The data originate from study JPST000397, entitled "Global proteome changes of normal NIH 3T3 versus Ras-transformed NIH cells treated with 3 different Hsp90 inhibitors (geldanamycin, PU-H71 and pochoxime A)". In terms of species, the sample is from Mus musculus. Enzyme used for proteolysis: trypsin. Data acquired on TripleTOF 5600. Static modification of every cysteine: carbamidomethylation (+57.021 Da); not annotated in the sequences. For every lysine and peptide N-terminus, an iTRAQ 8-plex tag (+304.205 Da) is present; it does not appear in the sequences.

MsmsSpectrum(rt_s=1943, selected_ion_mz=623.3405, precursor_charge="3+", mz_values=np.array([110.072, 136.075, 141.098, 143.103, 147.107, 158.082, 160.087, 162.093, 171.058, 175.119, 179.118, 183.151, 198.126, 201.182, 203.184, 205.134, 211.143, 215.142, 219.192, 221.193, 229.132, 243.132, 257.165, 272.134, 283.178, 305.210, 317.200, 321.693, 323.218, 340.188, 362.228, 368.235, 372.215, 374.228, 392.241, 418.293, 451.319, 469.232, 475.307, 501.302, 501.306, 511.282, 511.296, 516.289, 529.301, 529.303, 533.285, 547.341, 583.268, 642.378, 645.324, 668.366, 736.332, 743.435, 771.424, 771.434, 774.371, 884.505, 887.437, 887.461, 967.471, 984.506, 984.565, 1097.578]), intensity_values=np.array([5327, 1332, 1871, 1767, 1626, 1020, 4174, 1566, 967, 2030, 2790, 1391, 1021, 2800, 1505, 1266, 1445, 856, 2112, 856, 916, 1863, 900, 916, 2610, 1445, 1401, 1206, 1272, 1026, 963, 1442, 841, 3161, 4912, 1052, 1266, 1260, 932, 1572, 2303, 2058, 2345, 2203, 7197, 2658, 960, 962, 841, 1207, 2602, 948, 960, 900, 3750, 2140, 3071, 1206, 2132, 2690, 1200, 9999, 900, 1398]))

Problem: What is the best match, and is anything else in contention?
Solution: {"SHLELPLEENLNR": 0.99}

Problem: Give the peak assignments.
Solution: [(984.506, "y8"), (110.072, "imm. H"), (392.241, "b1"), (774.371, "y6"), (887.461, "y7"), (529.303, "b2"), (645.324, "y5"), (511.296, "b2-H2O"), (501.306, "a2"), (516.289, "y4"), (771.434, "b4"), (175.119, "y1"), (305.210, "whole tag"), (1097.578, "y9"), (642.378, "b3"), (321.693, "b3++"), (884.505, "b5"), (967.471, "y8-NH3"), (272.134, "y2-NH3"), (743.435, "a4"), (583.268, "internal PLEEN")]